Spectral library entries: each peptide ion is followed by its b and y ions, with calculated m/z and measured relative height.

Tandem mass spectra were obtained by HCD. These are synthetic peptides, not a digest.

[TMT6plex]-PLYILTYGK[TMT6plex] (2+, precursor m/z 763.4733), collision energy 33
327.223  5 (b1) | 376.276  27 (y1) |
433.297  67 (y2) | 440.307  87 (b2) |
596.361  50 (y3) | 600.365  1 (y8²⁺) |
603.370  100 (b3) | 697.408  66 (y4) |
716.454  71 (b4) | 810.492  70 (y5) |
829.539  41 (b5) | 923.576  35 (y6) |
930.586  21 (b6) | 1086.640  25 (y7) |
1093.650  4 (b7) | 1150.671  5 (b8) |
1199.724  6 (y8)

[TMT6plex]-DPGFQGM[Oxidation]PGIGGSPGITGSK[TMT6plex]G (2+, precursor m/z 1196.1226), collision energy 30
345.197  100 (b1) | 433.297  10 (y2) |
442.250  2 (b2) | 499.271  5 (b3) |
520.329  6 (y3) | 577.351  23 (y4) |
646.340  18 (b4) | 678.398  26 (y5) |
707.399  7 (y14²⁺) | 774.398  23 (b5) |
791.482  3 (y6) | 809.427  1 (y16²⁺) |
831.420  17 (b6) | 848.504  4 (y7) |
945.557  53 (y8) | 978.455  32 (b7) |
1024.028  29 (y20²⁺) | 1032.589  9 (y9) |
1089.610  11 (y10) | 1132.529  4 (b9) |
1146.632  46 (y11) | 1158.607  7 (b20²⁺) |
1245.614  9 (b10) | 1259.716  4 (y12) |
1302.635  3 (b11) | 1316.737  3 (y13) |
1359.656  2 (b12) | 1413.790  46 (y14) |
1446.688  6 (b13) | 1617.847  3 (y16) |
1745.905  1 (y17)

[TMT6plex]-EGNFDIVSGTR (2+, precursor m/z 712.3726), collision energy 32
175.119  24 (y1) | 276.167  2 (y2) |
333.188  5 (y3) | 359.213  21 (b1) |
416.234  5 (b2) | 420.220  8 (y4) |
519.289  6 (y5) | 530.277  11 (b3) |
632.373  78 (y6) | 677.346  7 (b4) |
747.400  7 (y7) | 792.373  100 (b5) |
894.468  6 (y8) | 905.457  32 (b6) |
1004.525  21 (b7) | 1008.511  4 (y9) |
1065.532  26 (y10) | 1091.557  7 (b8) |
1148.578  5 (b9) | 1249.626  9 (b10)

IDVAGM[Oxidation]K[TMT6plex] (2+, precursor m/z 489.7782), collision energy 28
229.118  42 (b2) | 326.189  35 (y4²⁺) |
328.187  57 (b3) | 375.723  57 (y5²⁺) |
376.276  38 (y1) | 399.224  8 (b4) |
433.236  14 (y6²⁺) | 523.311  20 (y2) |
580.333  100 (y3) | 651.370  71 (y4) |
750.438  6 (y5) | 865.465  6 (y6)

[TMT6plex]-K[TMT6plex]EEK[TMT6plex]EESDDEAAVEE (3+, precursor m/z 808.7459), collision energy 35
148.060  14 (y1) | 277.103  12 (y2) |
358.739  4 (b2²⁺) | 376.171  6 (y3) |
423.260  2 (b3²⁺) | 587.428  2 (b1) |
601.889  4 (b4²⁺) | 666.411  8 (b5²⁺) |
716.471  2 (b2) | 730.932  10 (b6²⁺) |
774.448  2 (b7²⁺) | 831.961  22 (b8²⁺) |
889.475  41 (b9²⁺) | 953.996  49 (b10²⁺) |
989.515  73 (b11²⁺) | 1025.033  100 (b12²⁺) |
1074.567  14 (b13²⁺) | 1139.089  2 (b14²⁺)

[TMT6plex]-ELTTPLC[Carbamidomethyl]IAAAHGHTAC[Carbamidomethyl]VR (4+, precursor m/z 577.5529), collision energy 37
175.119  28 (y1) | 274.187  3 (y2) |
359.213  20 (b1) | 372.185  4 (y6²⁺) |
400.695  3 (y7²⁺) | 434.218  4 (y3) |
469.225  31 (y8²⁺) | 472.297  23 (b2) |
504.743  15 (y9²⁺) | 540.262  19 (y10²⁺) |
573.345  41 (b3) | 575.780  53 (y11²⁺) |
606.303  22 (y5) | 632.322  31 (y12²⁺) |
674.392  100 (b4) | 712.338  44 (y13²⁺) |
743.362  21 (y6) | 754.411  3 (b12²⁺) |
768.880  15 (y14²⁺) | 771.445  4 (b5) |
800.383  64 (y7) | 817.406  8 (y15²⁺) |
884.529  19 (b6) | 937.442  30 (y8) |
1008.479  12 (y9) | 1044.560  6 (b7) |
1079.516  12 (y10) | 1150.553  17 (y11) |
1263.637  2 (y12)

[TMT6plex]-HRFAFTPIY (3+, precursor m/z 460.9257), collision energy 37
182.081  77 (y1) | 262.169  11 (b2²⁺) |
335.703  5 (b3²⁺) | 367.229  6 (b1) |
371.222  30 (b4²⁺) | 444.756  66 (b5²⁺) |
495.280  100 (b6²⁺) | 523.330  4 (b2) |
543.806  18 (b7²⁺) | 600.348  4 (b8²⁺) |
741.436  10 (b4) | 888.504  15 (b5) |
989.552  7 (b6)

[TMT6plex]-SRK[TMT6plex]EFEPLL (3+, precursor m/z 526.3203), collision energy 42
132.102  37 (y1) | 237.155  7 (b2²⁺) |
245.186  20 (y2) | 317.202  3 (b1) |
342.239  17 (y3) | 415.784  3 (b3²⁺) |
471.281  13 (y4) | 480.306  47 (b4²⁺) |
553.840  30 (b5²⁺) | 618.350  100 (y5) |
630.879  13 (y8²⁺) | 666.887  40 (b7²⁺) |
723.429  7 (b8²⁺)

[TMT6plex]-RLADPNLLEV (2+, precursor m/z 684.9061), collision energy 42
118.086  5 (y1) | 247.129  2 (y2) |
386.271  9 (b1) | 391.740  9 (b5²⁺) |
448.761  100 (b6²⁺) | 499.355  2 (b2) |
505.303  27 (b7²⁺) | 561.845  6 (b8²⁺) |
570.393  6 (b3) | 626.367  3 (b9²⁺) |
685.419  84 (b4) | 782.472  2 (b5) |
896.515  34 (b6) | 1009.599  8 (b7)

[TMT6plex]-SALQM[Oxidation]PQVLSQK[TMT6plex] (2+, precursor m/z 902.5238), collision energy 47
317.202  68 (b1) | 376.276  34 (y1) |
388.239  100 (b2) | 501.323  62 (b3) |
504.334  13 (y2) | 591.366  24 (y3) |
629.382  46 (b4) | 704.450  11 (y4) |
776.417  2 (b5) | 803.519  4 (y5) |
931.577  1 (y6) | 1028.630  4 (y7)

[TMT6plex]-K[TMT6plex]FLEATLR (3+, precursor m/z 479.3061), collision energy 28
175.119  100 (y1) | 288.203  4 (y2) |
294.218  47 (b1²⁺) | 367.752  20 (b2²⁺) |
389.251  5 (y3) | 424.294  29 (b3²⁺) |
460.288  39 (y4) | 488.815  74 (b4²⁺) |
524.334  36 (b5²⁺) | 574.858  99 (b6²⁺) |
589.330  19 (y5) | 631.400  50 (b7²⁺) |
702.414  13 (y6) | 849.483  15 (y7)

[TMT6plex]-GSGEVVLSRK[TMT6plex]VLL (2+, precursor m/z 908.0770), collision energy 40
287.192  50 (b1) | 374.224  26 (b2) |
431.245  23 (b3) | 557.825  14 (b9²⁺) |
560.288  100 (b4) | 628.437  16 (y9²⁺) |
659.356  81 (b5) | 701.512  30 (y4) |
736.453  18 (b10²⁺) | 758.425  71 (b6) |
764.985  13 (y12²⁺) | 785.988  36 (b11²⁺) |
842.530  31 (b12²⁺) | 857.613  16 (y5) |
871.509  41 (b7) | 944.645  23 (y6) |
958.541  20 (b8) | 1057.729  14 (y7) |
1114.642  20 (b9) | 1156.798  22 (y8) |
1255.866  21 (y9) | 1528.962  20 (y12)

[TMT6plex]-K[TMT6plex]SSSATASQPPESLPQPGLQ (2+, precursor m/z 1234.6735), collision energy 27
147.076  1 (y1) | 260.160  2 (y2) |
414.235  100 (y4) | 542.293  1 (y5) |
587.428  3 (b1) | 639.346  65 (y6) |
702.398  1 (b10²⁺) | 752.430  7 (y7) |
761.492  1 (b3) | 815.446  4 (b12²⁺) |
839.462  2 (y8) | 848.524  1 (b4) |
858.962  5 (b13²⁺) | 915.504  15 (b14²⁺) |
919.561  3 (b5) | 964.030  1 (b15²⁺) |
1020.609  3 (b6) | 1028.060  21 (b16²⁺) |
1065.557  2 (y10) | 1091.646  6 (b7) |
1105.097  2 (b18²⁺) | 1162.610  42 (y11) |
1178.678  7 (b8) | 1290.669  2 (y12) |
1306.737  47 (b9) | 1403.789  1 (b10) |
1629.885  2 (b12) | 1716.917  2 (b13) |
1830.001  6 (b14)